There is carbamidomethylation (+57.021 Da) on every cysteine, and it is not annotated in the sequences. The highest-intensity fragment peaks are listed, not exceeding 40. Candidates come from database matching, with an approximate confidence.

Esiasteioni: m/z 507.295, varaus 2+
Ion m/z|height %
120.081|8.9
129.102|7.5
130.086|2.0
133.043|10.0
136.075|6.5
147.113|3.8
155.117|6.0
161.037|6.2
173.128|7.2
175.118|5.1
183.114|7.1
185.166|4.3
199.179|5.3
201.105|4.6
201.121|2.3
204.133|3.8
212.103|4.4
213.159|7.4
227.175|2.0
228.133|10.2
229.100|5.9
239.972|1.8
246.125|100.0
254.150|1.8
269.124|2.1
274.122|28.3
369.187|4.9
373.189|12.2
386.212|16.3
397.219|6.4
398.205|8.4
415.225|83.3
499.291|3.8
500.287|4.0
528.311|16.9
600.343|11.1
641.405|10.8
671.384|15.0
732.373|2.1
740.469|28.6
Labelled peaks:
147.113: y1 +K
204.133: y2 +G
415.225: y4 +PN
528.311: y5 +I
641.405: y6 +I
740.469: y7 +V
274.122: b2 +CI
373.189: b3 +V
129.102: y1-H2O
130.086: y1-NH3
397.219: y4-H2O
398.205: y4-NH3
133.043: a1
246.125: a2
185.166: internal IV-CO
199.179: internal II-CO
212.103: internal PN
213.159: internal IV
227.175: internal II
269.124: internal PNG
Peptide: CIVIIPNGK (confidence 99%)
Modified residues: only the fixed ones | Calculated mass: 1012.5739 Da | Explained intensity: 73% | Backbone bonds with an ion: 6 of 8 | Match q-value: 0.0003 | Protein match: Threonine synthase (thrC, P04990) | Protein positions: 101-109 | Observed mass: 1012.575 Da

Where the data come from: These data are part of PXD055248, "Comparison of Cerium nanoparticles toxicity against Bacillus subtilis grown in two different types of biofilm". The sample was sourced from Bacillus subtilis. Conditions of this sample: strain: NCIB3610. Proteins were proteolysed with trypsin. Data were collected on Q Exactive.